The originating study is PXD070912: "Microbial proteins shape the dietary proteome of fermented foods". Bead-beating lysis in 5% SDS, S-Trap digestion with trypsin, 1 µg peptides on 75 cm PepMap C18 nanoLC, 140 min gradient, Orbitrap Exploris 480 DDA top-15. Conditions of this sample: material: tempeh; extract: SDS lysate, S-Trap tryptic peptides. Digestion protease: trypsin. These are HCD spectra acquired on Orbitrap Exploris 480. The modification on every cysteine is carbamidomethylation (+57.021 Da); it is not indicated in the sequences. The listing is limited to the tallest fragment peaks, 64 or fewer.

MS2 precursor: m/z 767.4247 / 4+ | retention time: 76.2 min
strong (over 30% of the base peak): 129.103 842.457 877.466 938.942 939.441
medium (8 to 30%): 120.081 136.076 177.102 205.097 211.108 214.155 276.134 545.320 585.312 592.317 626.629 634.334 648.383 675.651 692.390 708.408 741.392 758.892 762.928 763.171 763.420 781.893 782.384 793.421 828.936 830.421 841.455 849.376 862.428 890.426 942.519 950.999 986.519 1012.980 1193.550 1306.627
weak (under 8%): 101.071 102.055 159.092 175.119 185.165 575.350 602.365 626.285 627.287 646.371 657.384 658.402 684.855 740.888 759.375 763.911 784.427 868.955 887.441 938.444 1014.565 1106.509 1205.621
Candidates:
  QIQKQVKELAFPAGSAQDIENLIKNQR 90%
Theoretical neutral mass: 3065.6622 Da | Mass error: +2.4 ppm | Matched intensity: 43% | Observed mass: 3065.670 Da | Stretches of unproven order: Q1-I2, Q3-L9, G14-I19, E20-L22, K24-Q26
Annotation: y1 (175.119), y4 (545.320), y5 (658.402), y8 (1014.565), y14 2+ (793.421), y15 2+ (828.936), y16 2+ (877.466), y16 3+ (585.312), y17 2+ (950.999), y17 3+ (634.334), y18 2+ (986.519), y25 3+ (942.519), b11 2+ (657.384), b23 3+ (841.455), y16-NH3 2+ (868.955), b6-NH3 (708.408), b11-H2O 2+ (648.383), a1 (101.071), a2 (214.155), prec-H2O 4+ (762.928), prec-NH3 4+ (763.171), imm(E) (102.055), imm(F) (120.081), prec-NH3 4+ M+1 (763.420)